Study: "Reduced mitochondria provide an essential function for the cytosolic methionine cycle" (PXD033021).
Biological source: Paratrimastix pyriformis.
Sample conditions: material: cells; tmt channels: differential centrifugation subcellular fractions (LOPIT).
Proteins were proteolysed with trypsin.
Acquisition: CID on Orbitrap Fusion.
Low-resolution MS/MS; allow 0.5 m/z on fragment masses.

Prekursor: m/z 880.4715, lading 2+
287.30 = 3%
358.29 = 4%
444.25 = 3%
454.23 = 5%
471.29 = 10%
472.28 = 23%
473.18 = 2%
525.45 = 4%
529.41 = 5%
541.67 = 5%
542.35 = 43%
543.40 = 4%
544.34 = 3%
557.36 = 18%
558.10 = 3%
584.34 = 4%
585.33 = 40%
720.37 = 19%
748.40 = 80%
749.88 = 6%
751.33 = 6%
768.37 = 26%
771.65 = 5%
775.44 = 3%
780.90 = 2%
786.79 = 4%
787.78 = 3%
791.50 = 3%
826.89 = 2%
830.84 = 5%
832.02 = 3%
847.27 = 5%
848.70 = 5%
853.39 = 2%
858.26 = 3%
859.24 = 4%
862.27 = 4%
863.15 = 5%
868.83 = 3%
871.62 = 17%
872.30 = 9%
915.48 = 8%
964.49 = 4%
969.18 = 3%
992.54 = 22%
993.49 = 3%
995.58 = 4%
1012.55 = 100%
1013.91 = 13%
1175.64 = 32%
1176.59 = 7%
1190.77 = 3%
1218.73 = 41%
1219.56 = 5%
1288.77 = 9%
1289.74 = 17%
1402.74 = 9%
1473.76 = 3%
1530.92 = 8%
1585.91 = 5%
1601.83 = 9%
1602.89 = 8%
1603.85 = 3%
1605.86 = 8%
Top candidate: [TMT6plex]-GANLYPFPEAPAQR
Match probability: 99%
Molecular formula: C78[13C]4H123N20[15N]O22 | Precursor mass error: +1.6 ppm | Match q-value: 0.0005 | From protein: V-type proton ATPase subunit a (PAPYR_10425, A0ABQ8U8U1) | Neutral mass: 1758.928 Da
Fragment annotation: 1012.55 y9 | 748.40 b5 | 542.35 y5 | 1218.73 b9 | 585.33 b4 | 1175.64 y10 | 768.37 y7 | 472.28 b3 | 992.54 b7 | 720.37 a5 | 557.36 a4 | 871.62 parent-H2O 2+ | 1289.74 b10 | 471.29 y4 | 872.30 parent-NH3 2+ | 1288.77 y11 | 1402.74 y12 | 915.48 y8 | 1176.59 y10 isotope | 751.33 y7-NH3 | 1219.56 b9 isotope | 1585.91 b13 | 995.58 y9-NH3 | 358.29 b2 | 543.40 y5 isotope | 444.25 a3 | 1473.76 y13 | 287.30 b1 | 993.49 b7 isotope | 473.18 b3 isotope